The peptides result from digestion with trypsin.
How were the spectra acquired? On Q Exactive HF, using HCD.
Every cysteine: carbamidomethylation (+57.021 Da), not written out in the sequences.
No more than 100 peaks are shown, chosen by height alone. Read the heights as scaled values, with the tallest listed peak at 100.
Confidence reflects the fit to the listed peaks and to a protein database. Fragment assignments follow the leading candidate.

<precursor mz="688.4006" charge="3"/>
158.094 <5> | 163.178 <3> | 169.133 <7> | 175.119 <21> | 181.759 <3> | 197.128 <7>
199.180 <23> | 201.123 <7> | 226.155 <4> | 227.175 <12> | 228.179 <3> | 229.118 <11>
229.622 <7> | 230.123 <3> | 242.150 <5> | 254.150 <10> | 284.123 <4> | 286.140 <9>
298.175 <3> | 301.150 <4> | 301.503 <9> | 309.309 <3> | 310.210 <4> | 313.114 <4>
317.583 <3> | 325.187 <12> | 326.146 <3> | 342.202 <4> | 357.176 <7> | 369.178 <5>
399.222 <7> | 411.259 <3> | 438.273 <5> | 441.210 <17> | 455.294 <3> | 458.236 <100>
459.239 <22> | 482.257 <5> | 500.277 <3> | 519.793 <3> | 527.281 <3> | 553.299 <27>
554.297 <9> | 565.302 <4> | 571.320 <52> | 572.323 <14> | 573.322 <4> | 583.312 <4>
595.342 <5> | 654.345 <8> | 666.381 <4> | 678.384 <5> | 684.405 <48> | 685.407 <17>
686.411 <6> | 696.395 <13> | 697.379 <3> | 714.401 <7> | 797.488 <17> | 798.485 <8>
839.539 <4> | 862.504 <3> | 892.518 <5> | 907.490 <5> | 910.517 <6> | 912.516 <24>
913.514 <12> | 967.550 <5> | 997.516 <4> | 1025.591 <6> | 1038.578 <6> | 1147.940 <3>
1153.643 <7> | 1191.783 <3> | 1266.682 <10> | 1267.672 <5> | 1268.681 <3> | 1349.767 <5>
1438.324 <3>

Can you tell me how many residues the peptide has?
Its length is 20 residues.

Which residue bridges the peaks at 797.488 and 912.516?
The spacing of 115.028 matches aspartate (D), whose residue mass is 115.027.

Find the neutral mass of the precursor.
It comes to 2062.180 Da, via (m/z − 1.00728) × 3.

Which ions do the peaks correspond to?
175.12 y1 +R, 458.24 y4 +PGE, 571.32 y5 +L, 684.41 y6 +L, 797.49 y7 +L, 912.52 y8 +D, 1025.59 y9 +L, 1153.64 y11 +GA, 1349.77 y13 +PV, 227.18 b2 +LI, 399.22 b4 +GD, 714.40 b7 +LTT, 910.52 b9 +PV, 967.55 b10 +G, 1038.58 b11 +A, 1266.68 b13 +LD, 158.09 y1-NH3, 441.21 y4-NH3, 553.30 y5-H2O, 666.38 y6-H2O, 595.34 b6-H2O, 696.40 b7-H2O, 892.52 b9-H2O, 199.18 a2, 686.41 a7, 169.13 internal PV-CO, 197.13 internal PV, 201.12 internal DL-CO, 229.12 internal DL, 242.15 internal GAL, 254.15 internal PVG, 284.12 internal PGE, 286.14 internal IGD, 298.18 internal TPV, 325.19 internal PVGA, 342.20 internal LDL, 357.18 internal GALD, 438.27 internal PVGAL, 228.18 b2 iso1, 230.12 internal DL iso1, 459.24 y4 iso1, 572.32 y5 iso1, 573.32 y5 iso2, 685.41 y6 iso1, 798.49 y7 iso1, 913.51 y8 iso1

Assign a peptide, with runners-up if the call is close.
LIGDLTTPVGALDLLLPGER
Probability: 98%
Lower-ranked matches: nothing close